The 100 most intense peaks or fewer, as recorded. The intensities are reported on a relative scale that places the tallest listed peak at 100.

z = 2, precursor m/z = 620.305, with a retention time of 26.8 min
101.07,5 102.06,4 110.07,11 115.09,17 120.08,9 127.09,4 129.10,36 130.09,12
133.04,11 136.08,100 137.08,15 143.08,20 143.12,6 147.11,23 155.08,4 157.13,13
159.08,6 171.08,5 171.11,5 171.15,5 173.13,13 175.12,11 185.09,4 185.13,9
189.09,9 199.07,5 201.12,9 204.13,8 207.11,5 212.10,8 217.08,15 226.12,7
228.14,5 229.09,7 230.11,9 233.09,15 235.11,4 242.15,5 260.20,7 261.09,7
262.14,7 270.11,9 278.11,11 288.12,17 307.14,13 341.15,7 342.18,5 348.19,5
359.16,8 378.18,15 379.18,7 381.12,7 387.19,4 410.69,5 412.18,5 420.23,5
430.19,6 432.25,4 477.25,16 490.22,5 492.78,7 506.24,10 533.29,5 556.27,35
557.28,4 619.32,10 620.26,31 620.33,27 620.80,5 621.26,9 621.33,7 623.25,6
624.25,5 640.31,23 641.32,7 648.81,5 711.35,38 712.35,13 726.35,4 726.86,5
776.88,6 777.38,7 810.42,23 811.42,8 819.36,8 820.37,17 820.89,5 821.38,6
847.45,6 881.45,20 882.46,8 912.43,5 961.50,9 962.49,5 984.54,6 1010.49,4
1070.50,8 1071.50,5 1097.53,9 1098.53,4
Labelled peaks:
* 147.11 = y1 +K
* 260.20 = y2 +I
* 420.23 = y3 +C[Carbamidomethyl]
* 477.25 = y4 +G
* 640.31 = y5 +Y
* 711.35 = y6 +A
* 810.42 = y7 +V
* 881.45 = y8 +A
* 1010.49 = y9 +E
* 1097.53 = y10 +S
* 143.08 = b2 +AA
* 230.11 = b3 +S
* 359.16 = b4 +E
* 430.19 = b5 +A
* 129.10 = y1-H2O
* 130.09 = y1-NH3
* 212.10 = b3-H2O
* 341.15 = b4-H2O
* 412.18 = b5-H2O
* 115.09 = a2
* 242.15 = internal AVA
* 270.11 = internal ASE-H2O
* 288.12 = internal ASE
* 381.12 = internal YGC[Carbamidomethyl]
* 387.19 = internal SEAV
* 102.06 = imm. E
* 133.04 = imm. C(cam)
* 136.08 = imm. Y
* 137.08 = imm. Y isotope
* 712.35 = y6 isotope
* 811.42 = y7 isotope
* 882.46 = y8 isotope
* 1098.53 = y10 isotope
Putative IDs:
#1 AASEAVAYGC[Carbamidomethyl]IK: 0.99
Elemental formula: C53H86N14O18S
Bond coverage: 10 of 11
Source protein: arginine--tRNA ligase (LOC116289578, A0A6P8HB84)
Position in protein: 556-567
Neutral mass: 1238.595 Da

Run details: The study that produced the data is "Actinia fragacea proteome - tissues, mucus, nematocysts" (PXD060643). Material from Actinia fragacea was analysed. Sample details: extract: SDT buffer protein extract, trypsin digest. Cleavage enzyme: trypsin. The spectra come from Q Exactive HF, and fragmentation was by HCD.